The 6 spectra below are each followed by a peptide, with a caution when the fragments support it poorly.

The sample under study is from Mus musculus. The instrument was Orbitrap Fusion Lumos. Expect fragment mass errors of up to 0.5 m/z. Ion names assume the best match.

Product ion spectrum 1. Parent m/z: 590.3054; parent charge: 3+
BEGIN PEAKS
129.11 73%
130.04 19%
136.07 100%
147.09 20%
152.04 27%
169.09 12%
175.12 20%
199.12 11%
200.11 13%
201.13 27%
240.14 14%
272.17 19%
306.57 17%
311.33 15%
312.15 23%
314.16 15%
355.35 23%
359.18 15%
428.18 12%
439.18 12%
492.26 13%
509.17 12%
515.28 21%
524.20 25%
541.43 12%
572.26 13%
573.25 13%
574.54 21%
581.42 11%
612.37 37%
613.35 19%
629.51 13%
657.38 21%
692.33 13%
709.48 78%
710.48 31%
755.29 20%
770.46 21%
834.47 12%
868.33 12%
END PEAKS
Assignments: none
Best hit: no peptide assigned

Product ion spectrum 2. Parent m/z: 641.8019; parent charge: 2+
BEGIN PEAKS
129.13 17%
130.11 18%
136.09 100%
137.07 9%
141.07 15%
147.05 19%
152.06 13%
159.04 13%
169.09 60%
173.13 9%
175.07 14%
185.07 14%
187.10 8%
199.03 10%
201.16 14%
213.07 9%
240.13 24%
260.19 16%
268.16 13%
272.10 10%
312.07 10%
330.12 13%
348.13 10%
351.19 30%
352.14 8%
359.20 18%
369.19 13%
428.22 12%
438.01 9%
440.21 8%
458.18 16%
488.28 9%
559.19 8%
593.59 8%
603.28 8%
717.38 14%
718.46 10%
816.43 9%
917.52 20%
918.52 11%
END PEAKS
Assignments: 147.05 is y1, 260.19 is y2, 488.28 is y4, 603.28 is y5, 717.38 is y6, 816.43 is y7, 917.52 is y8, 129.13 is y1-H2O, 130.11 is y1-NH3, 169.09 is b2-H3PO4, 268.16 is b3-H3PO4, 348.13 is b3-H2O, 369.19 is b4-H3PO4, 359.20 is y3 or y6^2, 918.52 is y8 iso1
Best hit: (+42.01)-S(+79.97)GVTVNDEVIK, 0.95
Mass error: +3.0 ppm
Protein: Cofilin-2 (Cfl2, P45591)
Residues whose order the peaks leave open: S1-V3, E8-V9

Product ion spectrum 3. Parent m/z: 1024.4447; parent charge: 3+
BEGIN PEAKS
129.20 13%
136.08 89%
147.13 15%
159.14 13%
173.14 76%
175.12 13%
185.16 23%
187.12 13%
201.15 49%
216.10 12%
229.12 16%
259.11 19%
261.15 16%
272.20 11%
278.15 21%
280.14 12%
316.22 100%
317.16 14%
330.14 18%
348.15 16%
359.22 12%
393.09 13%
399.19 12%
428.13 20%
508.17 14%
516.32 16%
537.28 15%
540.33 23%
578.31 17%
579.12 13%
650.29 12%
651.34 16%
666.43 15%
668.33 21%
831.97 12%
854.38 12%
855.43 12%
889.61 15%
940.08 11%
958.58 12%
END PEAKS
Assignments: none
Best hit: no peptide assigned

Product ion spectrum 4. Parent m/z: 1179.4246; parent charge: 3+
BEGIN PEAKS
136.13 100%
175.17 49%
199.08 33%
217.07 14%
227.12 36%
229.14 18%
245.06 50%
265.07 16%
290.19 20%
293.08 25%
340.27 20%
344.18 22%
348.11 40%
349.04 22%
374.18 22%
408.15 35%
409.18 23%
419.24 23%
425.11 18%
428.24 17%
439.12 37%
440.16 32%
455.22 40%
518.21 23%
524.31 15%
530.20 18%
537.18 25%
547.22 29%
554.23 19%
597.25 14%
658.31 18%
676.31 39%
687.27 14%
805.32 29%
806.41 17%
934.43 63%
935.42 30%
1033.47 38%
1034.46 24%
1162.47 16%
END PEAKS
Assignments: none
Best hit: unknown

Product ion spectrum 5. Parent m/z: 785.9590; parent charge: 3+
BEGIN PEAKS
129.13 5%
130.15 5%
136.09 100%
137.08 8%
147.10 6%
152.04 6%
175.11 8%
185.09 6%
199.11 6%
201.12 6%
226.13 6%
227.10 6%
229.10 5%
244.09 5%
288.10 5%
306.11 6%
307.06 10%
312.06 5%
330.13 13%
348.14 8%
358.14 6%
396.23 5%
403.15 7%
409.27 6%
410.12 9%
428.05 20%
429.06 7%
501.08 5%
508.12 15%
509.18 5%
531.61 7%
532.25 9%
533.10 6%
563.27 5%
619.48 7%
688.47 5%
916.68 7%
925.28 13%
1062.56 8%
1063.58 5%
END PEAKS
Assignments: none
Best hit: unassigned

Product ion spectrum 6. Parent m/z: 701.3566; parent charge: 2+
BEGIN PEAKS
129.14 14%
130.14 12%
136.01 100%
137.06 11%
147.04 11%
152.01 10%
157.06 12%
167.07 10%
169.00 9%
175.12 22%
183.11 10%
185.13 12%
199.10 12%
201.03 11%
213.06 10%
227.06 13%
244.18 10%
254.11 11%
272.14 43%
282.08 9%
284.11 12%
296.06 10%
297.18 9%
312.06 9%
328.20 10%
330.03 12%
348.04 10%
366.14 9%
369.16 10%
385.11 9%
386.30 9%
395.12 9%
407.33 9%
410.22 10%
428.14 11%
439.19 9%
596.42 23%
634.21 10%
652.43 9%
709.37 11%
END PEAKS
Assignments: 175.12 is y1, 272.14 is y2, 428.14 is y3, 709.37 is y6, 439.19 is b5, 157.06 is y1-H2O, 254.11 is y2-H2O, 410.22 is y3-H2O, 129.14 is a1
Best hit: RGPAGPRGGS(+79.97)RPR selected as M+1, 0.99
Residues whose order the peaks leave open: R1-G5, P6-R7, G8-S10